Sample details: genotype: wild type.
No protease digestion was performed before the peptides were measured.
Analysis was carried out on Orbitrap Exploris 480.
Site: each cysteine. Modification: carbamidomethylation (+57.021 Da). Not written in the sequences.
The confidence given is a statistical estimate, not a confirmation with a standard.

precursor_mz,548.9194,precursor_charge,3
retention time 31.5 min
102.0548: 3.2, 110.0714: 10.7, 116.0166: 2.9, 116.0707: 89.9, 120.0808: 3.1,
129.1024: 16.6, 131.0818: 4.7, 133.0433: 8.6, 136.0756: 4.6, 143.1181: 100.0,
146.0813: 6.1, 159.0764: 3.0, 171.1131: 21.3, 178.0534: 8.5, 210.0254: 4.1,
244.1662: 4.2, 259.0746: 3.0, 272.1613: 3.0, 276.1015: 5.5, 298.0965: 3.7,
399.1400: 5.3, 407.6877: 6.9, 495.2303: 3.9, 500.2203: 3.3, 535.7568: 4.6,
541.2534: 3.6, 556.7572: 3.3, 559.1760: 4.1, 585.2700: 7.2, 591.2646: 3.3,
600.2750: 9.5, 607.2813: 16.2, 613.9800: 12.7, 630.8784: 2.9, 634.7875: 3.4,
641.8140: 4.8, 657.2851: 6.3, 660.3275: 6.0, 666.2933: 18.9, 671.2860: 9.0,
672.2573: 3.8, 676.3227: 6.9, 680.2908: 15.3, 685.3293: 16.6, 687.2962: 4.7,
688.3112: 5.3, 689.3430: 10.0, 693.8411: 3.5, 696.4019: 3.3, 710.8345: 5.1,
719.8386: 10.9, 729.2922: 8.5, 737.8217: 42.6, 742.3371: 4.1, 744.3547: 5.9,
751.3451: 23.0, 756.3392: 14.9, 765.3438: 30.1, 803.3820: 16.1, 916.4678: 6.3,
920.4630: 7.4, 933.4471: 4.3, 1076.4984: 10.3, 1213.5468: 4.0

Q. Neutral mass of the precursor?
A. Evaluating 3 × (m/z − 1.00728) gives 1643.736 Da.

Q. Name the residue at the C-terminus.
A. That is proline (P).

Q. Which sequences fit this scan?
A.
- GITCHCINGRLSCP, probability 0.99

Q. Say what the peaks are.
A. imm. H 110.07, y1 116.07, imm. C(cam) 133.04, a2 143.12, b2 171.11, a3 244.17, b3 272.16, y2 276.10, int CH 298.10, int TCHC 559.18, b10(2+) 585.27, y10(2+) 607.28, b11(2+) 641.81, b12-H2O(2+) 676.32, b12(2+) 685.33, y11(2+) 687.30, y6 689.34, y12(2+) 737.82, b13-H2O(2+) 756.34, b13(2+) 765.34, y7 803.38, y8 916.47, y9 1076.50, y10 1213.55

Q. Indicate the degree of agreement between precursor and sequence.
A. Calculated m/z: 548.9183; error: +2.0 ppm.

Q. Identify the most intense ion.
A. m/z 143.1181 is a2: the first 2 residues (GI), charge 1+, minus CO.

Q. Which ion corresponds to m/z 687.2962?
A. At m/z 687.2962 the ion is y11(2+), which denotes the last 11 residues (CHCINGRLSCP), charge 2+.

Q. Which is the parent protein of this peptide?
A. Mucin-6 (MUC6, Q6W4X9), residues 741 to 754.